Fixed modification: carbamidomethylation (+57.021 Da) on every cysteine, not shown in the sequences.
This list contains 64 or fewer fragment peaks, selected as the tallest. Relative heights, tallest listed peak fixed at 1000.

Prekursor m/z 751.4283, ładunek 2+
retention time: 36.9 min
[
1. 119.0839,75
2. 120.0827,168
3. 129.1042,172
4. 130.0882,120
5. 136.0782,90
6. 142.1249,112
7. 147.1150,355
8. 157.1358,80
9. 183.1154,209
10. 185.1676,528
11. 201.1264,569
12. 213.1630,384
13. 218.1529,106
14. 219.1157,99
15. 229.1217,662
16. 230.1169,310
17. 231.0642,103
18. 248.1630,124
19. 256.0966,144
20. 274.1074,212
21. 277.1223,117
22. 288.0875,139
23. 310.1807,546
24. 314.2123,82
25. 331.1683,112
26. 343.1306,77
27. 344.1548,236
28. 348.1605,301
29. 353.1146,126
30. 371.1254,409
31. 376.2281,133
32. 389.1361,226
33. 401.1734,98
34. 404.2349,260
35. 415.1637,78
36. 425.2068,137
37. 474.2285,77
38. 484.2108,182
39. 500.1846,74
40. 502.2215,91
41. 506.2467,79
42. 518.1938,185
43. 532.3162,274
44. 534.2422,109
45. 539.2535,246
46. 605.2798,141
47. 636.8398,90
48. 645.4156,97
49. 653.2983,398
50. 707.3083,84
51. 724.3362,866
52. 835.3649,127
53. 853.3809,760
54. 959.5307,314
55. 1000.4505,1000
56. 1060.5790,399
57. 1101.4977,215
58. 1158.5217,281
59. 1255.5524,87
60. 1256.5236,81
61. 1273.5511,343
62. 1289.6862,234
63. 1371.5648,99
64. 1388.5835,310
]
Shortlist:
1. VITQTGEQLGVQTK (confidence 99%)
Monoisotopic mass: 1500.8148 Da
Precursor error: +18.1 ppm
Explained intensity: 21%
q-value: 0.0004
From protein: Translation initiation factor IF-3 (infC, A0A291KE11)
Protein's organism: Brochothrix thermosphacta
Measured neutral mass: 1500.842 Da
Residues whose order the peaks leave open: V1-I2, G6-L9, G10-V11
Peak identities: 129.10 (y1-H2O), 130.09 (y1-NH3), 147.12 (y1), 185.17 (a2), 213.16 (b2), 248.16 (y2), 314.21 (b3), 376.23 (y3), 532.32 (y5), 636.84 (y12-NH3++), 959.53 (y9), 1060.58 (y10), 1289.69 (y12)
Looks chimeric with: IDDGTFEANNDYK [z=2] - 229.12 (b2), 310.18 (y2), 401.17 (b4), 425.21 (y3), 502.22 (b5), 539.25 (y4), 653.30 (y5), 724.34 (y6), 853.38 (y7), 1000.45 (y8), 1101.50 (y9), 1158.52 (y10), 1273.55 (y11), 1388.58 (y12)

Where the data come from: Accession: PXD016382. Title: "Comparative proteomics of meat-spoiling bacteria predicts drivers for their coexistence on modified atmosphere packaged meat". Recorded for this sample: material: bacterial cells; medium: meat simulation medium; time: exponential growth phase. Peptides were generated by digestion with trypsin. The mass spectrometer used was Q Exactive HF-X, with HCD as the fragmentation method.